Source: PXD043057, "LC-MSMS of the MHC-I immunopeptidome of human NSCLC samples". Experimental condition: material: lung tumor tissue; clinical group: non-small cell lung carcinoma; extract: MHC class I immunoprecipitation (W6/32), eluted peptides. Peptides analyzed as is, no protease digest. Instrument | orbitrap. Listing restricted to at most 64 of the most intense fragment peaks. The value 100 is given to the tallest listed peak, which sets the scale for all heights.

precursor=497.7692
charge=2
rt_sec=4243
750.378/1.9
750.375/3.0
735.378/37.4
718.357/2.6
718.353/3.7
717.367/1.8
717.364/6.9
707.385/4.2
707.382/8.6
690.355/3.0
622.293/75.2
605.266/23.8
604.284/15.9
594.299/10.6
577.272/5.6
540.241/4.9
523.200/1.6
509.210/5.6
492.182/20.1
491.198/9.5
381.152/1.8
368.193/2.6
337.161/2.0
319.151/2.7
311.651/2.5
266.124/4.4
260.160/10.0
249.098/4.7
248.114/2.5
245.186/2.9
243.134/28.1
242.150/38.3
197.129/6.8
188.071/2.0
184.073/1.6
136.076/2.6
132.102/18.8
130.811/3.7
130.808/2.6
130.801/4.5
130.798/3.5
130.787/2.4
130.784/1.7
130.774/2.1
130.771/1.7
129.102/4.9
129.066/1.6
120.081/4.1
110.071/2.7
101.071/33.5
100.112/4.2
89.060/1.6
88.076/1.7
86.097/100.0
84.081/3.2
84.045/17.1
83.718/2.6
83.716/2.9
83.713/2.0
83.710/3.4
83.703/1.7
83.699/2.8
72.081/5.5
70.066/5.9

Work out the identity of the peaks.
84.045,Q-NH3 immonium
86.097,L/I immonium
101.071,a1
110.071,H immonium
129.066,AG internal
132.102,y1
242.150,y2-H2O
243.134,y2-NH3
248.114,b2-H2O
249.098,b2-NH3
260.160,y2
266.124,b2
311.651,b6++
319.151,b3-H2O
337.161,b3
368.193,b7++
381.152,HAGD internal
491.198,b5-H2O
492.182,b5-NH3
509.210,b5
594.299,a6
604.284,b6-H2O
605.266,b6-NH3
622.293,b6
707.382,a7
717.367,b7-H2O
718.353,b7-NH3
735.378,b7

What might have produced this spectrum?
  QHAGDLLQL (high, 99%)